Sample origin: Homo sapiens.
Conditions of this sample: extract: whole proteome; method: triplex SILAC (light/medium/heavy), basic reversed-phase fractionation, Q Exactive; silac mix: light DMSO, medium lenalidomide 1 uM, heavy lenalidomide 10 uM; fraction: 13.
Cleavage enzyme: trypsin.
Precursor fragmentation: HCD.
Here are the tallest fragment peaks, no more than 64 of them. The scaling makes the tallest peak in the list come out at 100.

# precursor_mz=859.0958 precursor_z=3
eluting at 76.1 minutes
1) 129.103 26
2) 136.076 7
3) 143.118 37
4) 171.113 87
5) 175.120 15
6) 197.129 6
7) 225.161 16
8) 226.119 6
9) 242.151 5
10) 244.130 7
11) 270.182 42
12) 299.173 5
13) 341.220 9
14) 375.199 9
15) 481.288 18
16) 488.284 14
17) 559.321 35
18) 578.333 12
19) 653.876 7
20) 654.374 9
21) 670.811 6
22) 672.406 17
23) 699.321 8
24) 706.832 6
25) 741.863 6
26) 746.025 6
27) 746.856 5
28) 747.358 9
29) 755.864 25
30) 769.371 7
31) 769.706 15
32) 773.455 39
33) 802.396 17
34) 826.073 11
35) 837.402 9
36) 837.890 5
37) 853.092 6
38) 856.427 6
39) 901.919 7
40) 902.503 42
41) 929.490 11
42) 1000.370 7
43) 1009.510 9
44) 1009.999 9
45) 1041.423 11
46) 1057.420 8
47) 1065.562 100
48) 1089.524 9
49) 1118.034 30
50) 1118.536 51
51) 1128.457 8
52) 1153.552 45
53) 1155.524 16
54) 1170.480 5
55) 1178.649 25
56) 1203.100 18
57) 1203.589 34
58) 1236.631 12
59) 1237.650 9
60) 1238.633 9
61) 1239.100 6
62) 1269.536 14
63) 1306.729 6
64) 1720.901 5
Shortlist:
1. VAVAGC(+57.02)C(+57.02)HGELDKIYETLALAER, confident
Modifications: carbamidomethylation on C6 and carbamidomethylation on C7 | Calculated mass: 2574.2570 Da | Precursor mass error: +3.3 ppm | Protein's organism: Homo sapiens
Ions assigned:
1) 129.103 26 = none
2) 136.076 7 = immonium Y
3) 143.118 37 = a2
4) 171.113 87 = b2
5) 175.120 15 = y1
6) 197.129 6 = none
7) 225.161 16 = none
8) 226.119 6 = none
9) 242.151 5 = internal AVA
10) 244.130 7 = internal DK
11) 270.182 42 = b3
12) 299.173 5 = internal AVAG
13) 341.220 9 = b4
14) 375.199 9 = y3
15) 481.288 18 = none
16) 488.284 14 = y4
17) 559.321 35 = y5
18) 578.333 12 = none
19) 653.876 7 = y11(2+)
20) 654.374 9 = y11(2+) iso1
21) 670.811 6 = none
22) 672.406 17 = y6
23) 699.321 8 = b13(2+)
24) 706.832 6 = none
25) 741.863 6 = none
26) 746.025 6 = none
27) 746.856 5 = b14-H2O(2+)
28) 747.358 9 = b14-NH3(2+)
29) 755.864 25 = b14(2+)
30) 769.371 7 = y20(3+)
31) 769.706 15 = y20(3+) iso1
32) 773.455 39 = y7
33) 802.396 17 = y21(3+)
34) 826.073 11 = y22(3+)
35) 837.402 9 = b15(2+)
36) 837.890 5 = none
37) 853.092 6 = precursor-H2O(3+)
38) 856.427 6 = none
39) 901.919 7 = b16(2+)
40) 902.503 42 = y8
41) 929.490 11 = y16(2+)
42) 1000.370 7 = none
43) 1009.510 9 = y17(2+)
44) 1009.999 9 = none
45) 1041.423 11 = b10
46) 1057.420 8 = none
47) 1065.562 100 = y9
48) 1089.524 9 = y18(2+)
49) 1118.034 30 = y19(2+)
50) 1118.536 51 = y19(2+) iso1
51) 1128.457 8 = none
52) 1153.552 45 = y20(2+)
53) 1155.524 16 = none
54) 1170.480 5 = none
55) 1178.649 25 = y10
56) 1203.100 18 = y21(2+)
57) 1203.589 34 = none
58) 1236.631 12 = none
59) 1237.650 9 = none
60) 1238.633 9 = none
61) 1239.100 6 = none
62) 1269.536 14 = b12
63) 1306.729 6 = y11
64) 1720.901 5 = y15